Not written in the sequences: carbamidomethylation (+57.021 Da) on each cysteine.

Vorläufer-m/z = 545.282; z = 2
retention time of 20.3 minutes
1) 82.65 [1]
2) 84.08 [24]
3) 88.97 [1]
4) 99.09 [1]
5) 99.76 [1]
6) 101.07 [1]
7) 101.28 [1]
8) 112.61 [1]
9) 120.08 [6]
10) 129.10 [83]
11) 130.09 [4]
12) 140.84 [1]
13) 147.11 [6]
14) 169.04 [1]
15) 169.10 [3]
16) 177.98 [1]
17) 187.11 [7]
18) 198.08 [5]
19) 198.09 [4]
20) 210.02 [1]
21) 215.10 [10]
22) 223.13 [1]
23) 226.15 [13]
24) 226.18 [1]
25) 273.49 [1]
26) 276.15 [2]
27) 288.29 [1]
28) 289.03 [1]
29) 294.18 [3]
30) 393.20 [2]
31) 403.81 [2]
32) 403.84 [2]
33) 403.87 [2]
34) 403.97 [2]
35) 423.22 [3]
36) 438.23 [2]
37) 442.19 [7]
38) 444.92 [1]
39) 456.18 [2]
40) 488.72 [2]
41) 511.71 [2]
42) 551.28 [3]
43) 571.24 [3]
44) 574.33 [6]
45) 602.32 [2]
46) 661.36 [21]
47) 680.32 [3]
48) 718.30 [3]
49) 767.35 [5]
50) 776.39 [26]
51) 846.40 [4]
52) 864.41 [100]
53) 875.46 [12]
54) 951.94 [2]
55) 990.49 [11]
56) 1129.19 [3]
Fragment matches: 147.11 is y_1; 574.33 is y_5; 661.36 is y_6; 776.39 is y_7; 875.46 is y_8; 438.23 is y_8^2; 990.49 is y_9; 215.10 is b_2; 129.10 is y_1-18; 130.09 is y_1-17; 187.11 is a_2; 84.08 is K-17 immonium
First choice: VDVDSGDRVK [95%]
Monoisotopic mass: 1088.5462 Da
Matched intensity: 50%
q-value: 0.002
Measured neutral mass: 1088.549 Da
Looks chimeric with: PKPSEQEFK [z=2] - 226.15 is b_2; 294.18 is y_2; 423.22 is y_3; 551.28 is y_4; 680.32 is y_5; 767.35 is y_6; 864.41 is y_7

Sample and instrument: The specimen is from Schistosoma mansoni. Experimental condition: material: esophageal fragment of adult worm; time: adult, 45 days after mouse infection. The proteins had been digested by trypsin. Instrument of acquisition: Q Exactive HF.